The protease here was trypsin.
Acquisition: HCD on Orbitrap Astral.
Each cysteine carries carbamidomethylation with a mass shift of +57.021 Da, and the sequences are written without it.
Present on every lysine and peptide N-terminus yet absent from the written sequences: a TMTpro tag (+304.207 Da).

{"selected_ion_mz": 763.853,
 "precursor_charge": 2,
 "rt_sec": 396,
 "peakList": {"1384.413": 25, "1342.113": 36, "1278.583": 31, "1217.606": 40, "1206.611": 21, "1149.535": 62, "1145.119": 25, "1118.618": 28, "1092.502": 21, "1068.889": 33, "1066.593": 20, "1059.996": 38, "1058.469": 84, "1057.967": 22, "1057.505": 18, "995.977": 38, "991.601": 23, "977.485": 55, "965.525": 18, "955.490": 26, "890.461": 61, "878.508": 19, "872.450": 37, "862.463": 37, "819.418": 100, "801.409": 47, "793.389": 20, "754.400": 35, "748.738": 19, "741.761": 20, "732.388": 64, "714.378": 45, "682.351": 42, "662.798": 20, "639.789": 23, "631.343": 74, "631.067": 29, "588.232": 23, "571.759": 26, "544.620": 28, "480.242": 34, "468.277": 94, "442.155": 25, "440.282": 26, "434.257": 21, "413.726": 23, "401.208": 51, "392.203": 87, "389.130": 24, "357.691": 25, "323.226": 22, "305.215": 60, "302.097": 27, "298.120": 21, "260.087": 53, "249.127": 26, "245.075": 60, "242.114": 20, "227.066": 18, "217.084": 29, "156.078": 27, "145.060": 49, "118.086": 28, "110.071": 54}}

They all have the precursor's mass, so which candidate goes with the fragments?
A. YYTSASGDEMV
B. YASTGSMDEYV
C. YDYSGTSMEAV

Candidate A, YYTSASGDEMV. Matched b and y ions: 10 for A, 2 for B and 2 for C.

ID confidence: 0.99
Fragment annotation:
118.086  y1
249.127  y2
260.087  internal-SGD
302.097  internal-GDE
305.215  whole tag
389.130  internal-SGDE
440.282  a1
468.277  b1
631.343  b2
714.378  b3-H2O
732.388  b3
801.409  b4-H2O
819.418  b4
862.463  a5
872.450  b5-H2O
890.461  b5
977.485  b6
1149.535  b8
1278.583  b9